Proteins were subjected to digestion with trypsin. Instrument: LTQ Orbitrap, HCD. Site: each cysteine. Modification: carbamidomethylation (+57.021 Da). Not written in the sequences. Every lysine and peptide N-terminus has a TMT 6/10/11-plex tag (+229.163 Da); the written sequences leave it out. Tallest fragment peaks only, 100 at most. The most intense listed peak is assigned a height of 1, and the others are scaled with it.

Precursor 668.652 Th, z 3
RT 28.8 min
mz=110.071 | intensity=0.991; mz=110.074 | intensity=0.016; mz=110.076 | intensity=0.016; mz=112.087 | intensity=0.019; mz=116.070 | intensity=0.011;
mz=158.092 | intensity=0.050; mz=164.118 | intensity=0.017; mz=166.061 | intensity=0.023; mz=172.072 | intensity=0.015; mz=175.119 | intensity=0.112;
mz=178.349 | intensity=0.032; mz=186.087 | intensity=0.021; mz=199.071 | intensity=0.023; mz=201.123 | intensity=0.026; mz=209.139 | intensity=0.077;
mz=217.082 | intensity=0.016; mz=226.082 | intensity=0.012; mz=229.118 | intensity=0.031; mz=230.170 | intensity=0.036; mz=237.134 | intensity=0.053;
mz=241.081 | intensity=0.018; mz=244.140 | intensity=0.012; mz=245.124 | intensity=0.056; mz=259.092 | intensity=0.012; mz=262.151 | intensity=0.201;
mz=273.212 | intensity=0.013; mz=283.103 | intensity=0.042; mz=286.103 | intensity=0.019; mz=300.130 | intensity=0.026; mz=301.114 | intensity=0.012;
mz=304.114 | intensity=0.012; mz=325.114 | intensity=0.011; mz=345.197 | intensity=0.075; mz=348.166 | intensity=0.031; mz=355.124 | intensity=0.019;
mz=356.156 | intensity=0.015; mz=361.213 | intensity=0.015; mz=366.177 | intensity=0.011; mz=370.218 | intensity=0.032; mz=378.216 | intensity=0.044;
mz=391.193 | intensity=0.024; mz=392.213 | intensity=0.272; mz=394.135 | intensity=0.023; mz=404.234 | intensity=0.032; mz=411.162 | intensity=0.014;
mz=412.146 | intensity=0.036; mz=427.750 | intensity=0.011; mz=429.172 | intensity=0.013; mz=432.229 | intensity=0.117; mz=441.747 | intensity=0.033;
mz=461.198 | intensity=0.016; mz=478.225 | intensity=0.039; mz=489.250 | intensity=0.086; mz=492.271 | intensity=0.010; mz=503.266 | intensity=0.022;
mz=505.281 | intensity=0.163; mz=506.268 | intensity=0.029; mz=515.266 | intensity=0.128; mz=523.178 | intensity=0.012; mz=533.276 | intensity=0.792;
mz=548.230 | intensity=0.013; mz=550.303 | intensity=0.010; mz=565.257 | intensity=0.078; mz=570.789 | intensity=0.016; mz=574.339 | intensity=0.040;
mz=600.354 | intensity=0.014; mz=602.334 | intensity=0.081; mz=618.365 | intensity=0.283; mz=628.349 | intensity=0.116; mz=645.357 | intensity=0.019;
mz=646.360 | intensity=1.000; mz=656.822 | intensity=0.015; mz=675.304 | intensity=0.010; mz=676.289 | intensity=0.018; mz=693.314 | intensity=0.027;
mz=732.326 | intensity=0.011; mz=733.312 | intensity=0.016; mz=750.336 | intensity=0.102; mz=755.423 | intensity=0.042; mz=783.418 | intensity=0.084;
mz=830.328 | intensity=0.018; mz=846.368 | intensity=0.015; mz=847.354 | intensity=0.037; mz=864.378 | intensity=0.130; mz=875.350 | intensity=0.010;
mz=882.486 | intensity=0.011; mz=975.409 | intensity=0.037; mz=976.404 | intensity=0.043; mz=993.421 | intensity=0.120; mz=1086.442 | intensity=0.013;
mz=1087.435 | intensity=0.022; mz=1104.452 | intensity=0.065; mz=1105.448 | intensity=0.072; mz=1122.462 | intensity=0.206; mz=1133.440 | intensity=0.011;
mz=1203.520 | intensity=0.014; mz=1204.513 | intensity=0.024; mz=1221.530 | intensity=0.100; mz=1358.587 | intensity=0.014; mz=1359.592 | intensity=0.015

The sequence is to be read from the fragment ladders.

A precursor at m/z 668.652 with charge 3+ means a neutral mass of 2002.934 Da.

For the y series, read from the C-terminus and start from water plus a proton (19.018):
y1 175.119: +156.101 = R
y2 262.151: +87.032 = S
y3 391.193: +129.042 = E
y4 478.225: +87.032 = S
y5 565.257: +87.032 = S
y6 693.314: +128.057 = Q
y7 750.336: +57.022 = G
y8 864.378: +114.042 = N
y9 993.421: +129.043 = E
y10 1122.462: +129.041 = E
y11 1221.530: +99.068 = V
y12 1358.587: +137.057 = H
The last y ion falls 645.35 short of MH+, which corresponds to a gap, not read here

b series from the N-terminal end, starting value H+ (1.007):
b1 345.197: +344.190 = D with the terminal +229.16
b2 432.229: +87.032 = S
b3 533.276: +101.047 = T
b4 646.360: +113.084 = L/I
b5 783.418: +137.058 = H
b6 882.486: +99.068 = V

Match = DSTIHVEENGQSSESR, mass (calc.) = 2002.939 Da. These steps cannot tell L from I.

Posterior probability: 0.99
Labelled peaks: b(4) 646.360 | immonium H 110.071 | b(3) 533.276 | a(4) 618.365 | b(5)(2+) 392.213 | y(10) 1122.462 | y(2) 262.151 | a(3) 505.281 | y(8) 864.378 | b(3)-H2O 515.266 | y(9) 993.421 | b(2) 432.229 | b(4)-H2O 628.349 | y(1) 175.119 | y(7) 750.336 | y(11) 1221.530 | b(5) 783.418 | y(5) 565.257 | int(HV-CO) 209.139 | b(1) 345.197 | y(10)-H2O 13C 1105.448 | y(10)-H2O 1104.452 | y(2)-NH3 245.124 | int(HV) 237.134 | y(1)-NH3 158.092 | y(9)-NH3 976.404 | a(5) 755.423 | int(ENG-H2O) 283.103 | y(4) 478.225 | y(9)-H2O 975.409 | y(8)-NH3 847.354 | cleaved tag 230.170 | b(6)(2+) 441.747 | a(2) 404.234 | int(VE) 229.118 | int(HVE-H2O) 348.166 | b(7)(2+) 506.268 | y(6) 693.314 | int(NGQ) 300.130 | int(VE-CO) 201.123 | y(11)-NH3 1204.513 | y(3) 391.193 | int(SE-H2O) 199.071 | int(GQ) 186.087 | int(SSE-H2O) 286.103 | immonium R-NH3 112.087 | int(EE-H2O) 241.081 | y(6)-NH3 676.289 | b(8)(2+) 570.789 | int(SE) 217.082 | y(4)-NH3 461.198 | y(7)-NH3 733.312 | int(NG) 172.072 | y(8)-H2O 846.368 | y(12) 13C 1359.592 | y(12) 1358.587 | y(11)-H2O 1203.520 | y(5)-NH3 548.230 | int(ENGQ) 429.172 | int(SSE) 304.114 | int(ENG) 301.114 | y(2)-H2O 244.140 | int(EE) 259.092 | b(6) 882.486 | y(7)-H2O 732.326 | int(HVE) 366.177 | y(6)-H2O 675.304